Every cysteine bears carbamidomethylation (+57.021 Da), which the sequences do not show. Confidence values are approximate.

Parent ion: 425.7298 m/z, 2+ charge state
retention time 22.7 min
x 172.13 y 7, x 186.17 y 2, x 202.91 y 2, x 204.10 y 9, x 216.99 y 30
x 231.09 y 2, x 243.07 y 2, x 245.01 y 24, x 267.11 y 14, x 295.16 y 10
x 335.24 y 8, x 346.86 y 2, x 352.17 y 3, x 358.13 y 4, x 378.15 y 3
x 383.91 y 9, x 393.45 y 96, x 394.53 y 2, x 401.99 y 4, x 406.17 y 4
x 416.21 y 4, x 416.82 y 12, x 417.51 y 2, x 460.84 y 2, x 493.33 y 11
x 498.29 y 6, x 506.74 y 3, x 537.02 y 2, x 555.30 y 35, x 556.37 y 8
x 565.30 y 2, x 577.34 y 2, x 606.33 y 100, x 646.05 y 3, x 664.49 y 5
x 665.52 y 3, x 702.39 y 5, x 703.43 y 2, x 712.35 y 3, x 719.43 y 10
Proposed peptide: MIISGAMK
ID confidence: 0.95
Alternatives: none
Mods: none; Molecular formula: C36H67N9O10S2; Error: -0.2 ppm; Matched intensity: 56%; Backbone bonds with an ion: 4 of 7; Neutral mass: 849.445 Da; Residues whose order the peaks leave open: G5-K8
What each peak is: 204.10 [y4++] | 216.99 [a2] | 245.01 [b2] | 358.13 [b3] | 406.17 [y4] | 416.82 [p-H2O++] | 493.33 [y5] | 555.30 [b6-H2O] | 556.37 [b6-H2O 13C] | 606.33 [y6] | 702.39 [y7-NH3] | 703.43 [y7-NH3 13C] | 719.43 [y7]

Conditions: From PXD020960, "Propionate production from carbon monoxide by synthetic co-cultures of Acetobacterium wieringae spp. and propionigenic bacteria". Species in the dataset: Acetobacterium wieringae and Anaerotignum neopropionicum DSM 3847. Sample details: strain: Acetobacterium wieringae strain JM + Anaerotignum neopropionicum DSM 3847; material: cell pellet; treatment: carbon monoxide with 20 mM acetate; medium: basal medium with 1 mM formate, 0.1 g/L yeast extract, 20 mM acetate, CO/N2/CO2 (50:30:20) headspace; time: day 15; extract: SDS lysate, in-gel trypsin digest; fraction: gel slice 2. The protein sample was treated with trypsin for digestion. Instrument used: LTQ Orbitrap. Fragmentation used: CID. Fragments were measured at unit resolution, so match them within 0.5 m/z.